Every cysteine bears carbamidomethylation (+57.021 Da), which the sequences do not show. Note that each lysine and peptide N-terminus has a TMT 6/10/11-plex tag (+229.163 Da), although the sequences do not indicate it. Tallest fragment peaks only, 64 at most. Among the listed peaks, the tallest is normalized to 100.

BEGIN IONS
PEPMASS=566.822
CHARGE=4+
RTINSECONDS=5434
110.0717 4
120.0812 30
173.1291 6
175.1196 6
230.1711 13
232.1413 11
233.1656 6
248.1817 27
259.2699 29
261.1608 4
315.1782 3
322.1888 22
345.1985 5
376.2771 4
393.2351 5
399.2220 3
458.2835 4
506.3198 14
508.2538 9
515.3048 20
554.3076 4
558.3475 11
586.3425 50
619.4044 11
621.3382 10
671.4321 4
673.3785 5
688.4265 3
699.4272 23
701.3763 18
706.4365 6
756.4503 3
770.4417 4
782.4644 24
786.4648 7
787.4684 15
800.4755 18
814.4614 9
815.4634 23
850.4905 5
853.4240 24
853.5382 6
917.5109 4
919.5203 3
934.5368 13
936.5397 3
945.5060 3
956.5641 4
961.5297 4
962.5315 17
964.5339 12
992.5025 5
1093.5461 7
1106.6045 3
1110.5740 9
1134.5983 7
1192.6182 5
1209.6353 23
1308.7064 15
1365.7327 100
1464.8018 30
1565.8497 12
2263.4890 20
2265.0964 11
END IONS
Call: DLGALTVGVVTRPFTFEGR
Probability correct: 99%
Runners-up: nothing close
Formula: C100[13C]4H167N26[15N]O29 | Matched intensity: 57% | Bonds covered: 14 of 18 | Protein match: Cell division protein FtsZ (ftsZ, P17865) | Protein positions: 123-141 | Measured neutral mass: 2263.259 Da
Interpreted peaks: 120.08 imm(F) | 175.12 y1 | 230.17 cleaved tag | 232.14 y2 | 345.20 b1 | 458.28 b2 | 508.25 y4 | 515.30 b3 | 558.35 a4 | 586.34 b4 | 671.43 a5 | 699.43 b5 | 706.44 b12++ | 782.46 b6-H2O | 800.48 b6 | 853.42 y7 | 956.56 b8 | 992.50 y8-NH3 | 1093.55 y9-NH3 | 1110.57 y9 | 1192.62 y10-NH3 | 1209.64 y10 | 1308.71 y11 | 1365.73 y12 | 1464.80 y13 | 1565.85 y14

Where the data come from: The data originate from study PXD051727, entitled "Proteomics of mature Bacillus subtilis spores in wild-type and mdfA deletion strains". Biological source: Bacillus subtilis PY79. The sample: strain: PY79; material: mature spores; extract: high pH reversed-phase peptide fraction; fraction: 8. Enzyme: trypsin. These spectra were measured on Orbitrap Fusion.